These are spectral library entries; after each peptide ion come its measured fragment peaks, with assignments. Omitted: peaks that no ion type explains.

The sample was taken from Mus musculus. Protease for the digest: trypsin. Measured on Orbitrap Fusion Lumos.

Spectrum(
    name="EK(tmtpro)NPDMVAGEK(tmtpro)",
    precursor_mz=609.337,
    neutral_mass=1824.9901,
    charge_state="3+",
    mz=[305.214, 344.127, 436.227, 451.319, 544.341, 562.351, 580.362, 637.383, 658.384, 659.368, 676.394, 708.420, 807.488, 870.462, 888.472],
    abundance=[0.60, 0.27, 0.07, 1.00, 0.17, 0.53, 0.10, 0.58, 0.42, 0.11, 0.34, 0.63, 0.14, 0.10, 0.11],
    ann=["intact tag", "int PDM", "b5-NH3++", "y1", "b2-H2O", "b2", "y2", "y3", "b3-H2O", "b3-NH3", "b3", "y4", "y5", "b5-H2O", "b5"]
)
Assignment confidence: 99%

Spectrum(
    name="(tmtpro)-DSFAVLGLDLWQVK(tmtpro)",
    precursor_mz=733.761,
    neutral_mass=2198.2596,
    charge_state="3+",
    mz=[120.081, 143.118, 159.091, 171.113, 229.118, 286.139, 305.214, 315.145, 399.223, 420.241, 451.320, 507.273, 550.388, 654.341, 660.435, 661.419, 678.446, 697.383, 725.378, 796.451, 824.446, 864.524, 937.529, 994.550, 1107.635, 1222.660, 1335.746, 1521.824],
    abundance=[0.16, 0.04, 0.46, 0.08, 0.04, 0.08, 0.09, 0.06, 0.19, 0.12, 0.83, 0.06, 0.49, 0.20, 0.04, 0.16, 0.29, 0.05, 0.92, 0.08, 1.00, 0.14, 0.21, 0.25, 0.05, 0.33, 0.07, 0.07],
    ann=["F immonium", "int AV-CO", "W immonium", "int AV", "int LD", "int GLD", "intact tag", "int WQ", "int LGLD", "b1", "y1", "b2", "y2", "b3", "y3-H2O", "y3-NH3", "y3", "a4", "b4", "a5", "b5", "y4", "b6", "b7", "b8", "b9", "b10", "b11"]
)
Assignment confidence: 99%

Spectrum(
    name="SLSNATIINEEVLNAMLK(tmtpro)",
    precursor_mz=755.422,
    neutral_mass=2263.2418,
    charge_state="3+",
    mz=[173.128, 201.123, 299.171, 305.214, 357.177, 373.135, 451.320, 472.204, 473.235, 486.219, 556.272, 564.404, 574.283, 669.356, 687.373, 695.444, 766.481, 782.436, 880.523, 993.606, 1043.534, 1172.576],
    abundance=[0.21, 0.13, 0.06, 0.14, 0.05, 0.13, 1.00, 0.09, 0.09, 0.05, 0.07, 0.77, 0.05, 0.10, 0.18, 0.39, 0.18, 0.05, 0.16, 0.07, 0.07, 0.05],
    ann=["a2", "b2", "int LNA", "intact tag", "int INE", "int NEE", "y1", "int NEEV", "b5", "int INEE", "b6-H2O", "y2", "b6", "b7-H2O", "b7", "y3", "y4", "b8-H2O", "y5", "y6", "b10", "b11"]
)
Assignment confidence: 99%